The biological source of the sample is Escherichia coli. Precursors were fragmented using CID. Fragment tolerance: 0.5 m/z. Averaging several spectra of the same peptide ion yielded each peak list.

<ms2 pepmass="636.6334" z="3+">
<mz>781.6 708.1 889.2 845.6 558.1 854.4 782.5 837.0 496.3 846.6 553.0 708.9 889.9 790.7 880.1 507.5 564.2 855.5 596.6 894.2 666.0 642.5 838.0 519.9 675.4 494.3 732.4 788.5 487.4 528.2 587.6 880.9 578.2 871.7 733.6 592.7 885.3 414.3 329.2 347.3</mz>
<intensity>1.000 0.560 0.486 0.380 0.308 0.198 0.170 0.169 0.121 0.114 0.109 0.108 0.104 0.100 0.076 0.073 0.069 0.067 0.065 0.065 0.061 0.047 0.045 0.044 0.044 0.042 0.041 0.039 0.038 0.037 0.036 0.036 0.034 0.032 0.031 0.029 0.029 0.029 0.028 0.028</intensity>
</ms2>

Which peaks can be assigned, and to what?
y4	528.2
y5	642.5
y7	854.4
y8 2+	496.3
y9 2+	553.0
y11 2+	708.1
y12 2+	781.6
y13 2+	845.6
y14 2+	889.2
b3	347.3
b4	494.3
b3-H2O	329.2
y7 M+1	855.5

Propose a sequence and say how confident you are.
1) MSQFFYIHPDNPQQR: secure